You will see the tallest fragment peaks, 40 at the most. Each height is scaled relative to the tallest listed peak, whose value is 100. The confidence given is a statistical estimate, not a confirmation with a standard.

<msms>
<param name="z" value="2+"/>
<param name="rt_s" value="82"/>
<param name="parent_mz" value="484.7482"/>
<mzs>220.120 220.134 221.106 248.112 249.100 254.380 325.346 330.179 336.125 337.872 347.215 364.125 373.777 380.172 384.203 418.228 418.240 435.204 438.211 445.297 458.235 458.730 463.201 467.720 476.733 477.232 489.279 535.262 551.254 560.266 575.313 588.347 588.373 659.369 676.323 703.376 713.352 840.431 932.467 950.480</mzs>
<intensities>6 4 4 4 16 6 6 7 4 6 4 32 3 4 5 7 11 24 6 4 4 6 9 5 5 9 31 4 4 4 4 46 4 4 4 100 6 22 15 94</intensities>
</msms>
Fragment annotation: {"y4": 418.240, "y5 +A": 489.279, "y6 +V": 588.347, "y7 +D": 703.376, "y8 +H": 840.431, "b5": 551.254, "y3-NH3": 330.179, "b2-H2O": 248.112, "b2-NH3": 249.100, "b3-NH3": 364.125, "b4-NH3": 463.201}
Best match: QHDVAAATR
Reliability: firm
Error: -1.7 ppm; Explained intensity: 52%; Cleavages seen: 5 of 8; From protein: Indole-3-glycerol phosphate synthase (trpC, Q57CZ8); Taxon: Brucella abortus; Observed mass: 967.482 Da; Residues the ladder does not order: A6-R9

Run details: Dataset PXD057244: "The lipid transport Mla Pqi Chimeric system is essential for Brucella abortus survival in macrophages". Organism(s): Brucella abortus. Recorded for this sample: material: cell lysate; extract: Strep-tag affinity pull-down of MpcA (MagStrep XT beads). The digesting enzyme was trypsin. Acquisition instrument: timsTOF Pro.